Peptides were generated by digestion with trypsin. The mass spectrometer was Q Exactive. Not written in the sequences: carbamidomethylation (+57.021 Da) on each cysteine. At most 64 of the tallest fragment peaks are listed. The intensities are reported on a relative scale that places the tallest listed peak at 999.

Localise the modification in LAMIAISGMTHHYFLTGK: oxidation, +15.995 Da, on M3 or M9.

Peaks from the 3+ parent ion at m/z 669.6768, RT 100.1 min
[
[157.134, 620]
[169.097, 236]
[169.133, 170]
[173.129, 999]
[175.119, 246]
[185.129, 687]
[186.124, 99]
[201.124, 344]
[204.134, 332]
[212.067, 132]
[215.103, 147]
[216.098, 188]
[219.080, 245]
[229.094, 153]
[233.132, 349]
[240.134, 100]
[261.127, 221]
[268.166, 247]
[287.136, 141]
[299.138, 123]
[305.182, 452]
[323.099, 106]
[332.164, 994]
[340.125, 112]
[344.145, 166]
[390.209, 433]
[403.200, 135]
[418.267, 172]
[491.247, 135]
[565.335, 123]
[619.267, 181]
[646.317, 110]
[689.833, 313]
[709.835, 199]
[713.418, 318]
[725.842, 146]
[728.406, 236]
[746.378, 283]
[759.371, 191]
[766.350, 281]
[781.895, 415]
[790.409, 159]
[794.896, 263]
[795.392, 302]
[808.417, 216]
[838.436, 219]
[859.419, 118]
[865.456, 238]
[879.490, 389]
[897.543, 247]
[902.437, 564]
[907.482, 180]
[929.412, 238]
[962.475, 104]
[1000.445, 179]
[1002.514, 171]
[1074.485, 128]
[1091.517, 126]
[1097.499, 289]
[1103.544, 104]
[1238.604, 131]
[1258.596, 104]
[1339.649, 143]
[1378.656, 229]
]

On the basis of b3 at 332.164, y12 2+ at 689.833 and y14 2+ at 781.895, the site that fits is M3, not M9. It sits on M3: LAM(+15.99)IAISGMTHHYFLTGK.

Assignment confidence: very strong
Peak annotations: {"a2": 157.134, "b2": 185.129, "y2-H2O": 186.124, "y4-NH3 2+": 201.124, "y2": 204.134, "internal AM(+15.99)": 219.080, "internal M(+15.99)I-CO": 233.132, "internal M(+15.99)I": 261.127, "b3-CH4SO": 268.166, "y3": 305.182, "b3": 332.164, "internal AM(+15.99)IA": 403.200, "y4": 418.267, "y5": 565.335, "y11 2+": 646.317, "y12 2+": 689.833, "y13 2+": 746.378, "y14 2+": 781.895, "y15 2+": 838.436, "y7": 865.456, "y8": 1002.514, "y12": 1378.656}